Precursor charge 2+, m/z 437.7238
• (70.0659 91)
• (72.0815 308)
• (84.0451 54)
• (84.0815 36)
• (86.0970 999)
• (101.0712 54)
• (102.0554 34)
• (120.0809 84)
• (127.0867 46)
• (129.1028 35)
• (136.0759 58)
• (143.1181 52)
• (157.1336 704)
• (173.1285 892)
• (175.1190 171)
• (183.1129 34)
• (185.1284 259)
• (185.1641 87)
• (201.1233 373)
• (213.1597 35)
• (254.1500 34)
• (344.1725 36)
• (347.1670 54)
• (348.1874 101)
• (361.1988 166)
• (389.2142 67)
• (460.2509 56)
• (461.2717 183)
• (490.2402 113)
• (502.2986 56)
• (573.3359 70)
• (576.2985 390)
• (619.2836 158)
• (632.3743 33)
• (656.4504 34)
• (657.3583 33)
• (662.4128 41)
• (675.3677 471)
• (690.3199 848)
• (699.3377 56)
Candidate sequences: {"ALAEEWR": "99%"}
Modified residues: none
Theoretical neutral mass: 873.4345 Da
Precursor mass error: -1.6 ppm
Share of listed intensity explained: 48%
Bonds covered: 5 of 6
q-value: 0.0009
Source protein: Elongation factor G 2 (fusB, Q9I244)
Location: 214-220
Species: Pseudomonas aeruginosa
Precursor neutral mass: 873.433 Da
Residues the ladder does not order: A1-L2
Marked peaks: 175.12 y1; 361.20 y2; 490.24 y3; 619.28 y4; 690.32 y5; 185.13 b2; 344.17 y2-NH3; 157.13 a2; 84.05 imm E-H2O; 86.10 imm L/I; 102.06 imm E

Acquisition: Source species: Pseudomonas aeruginosa BWHPSA046. Sample conditions: strain: PAO1; material: total cell lysate; extract: streptavidin enrichment of desthiobiotin-clicked proteins. Cleaved with trypsin. Spectra were acquired on Q Exactive Plus. The software merged each recognised isotope cluster into one peak at charge 1.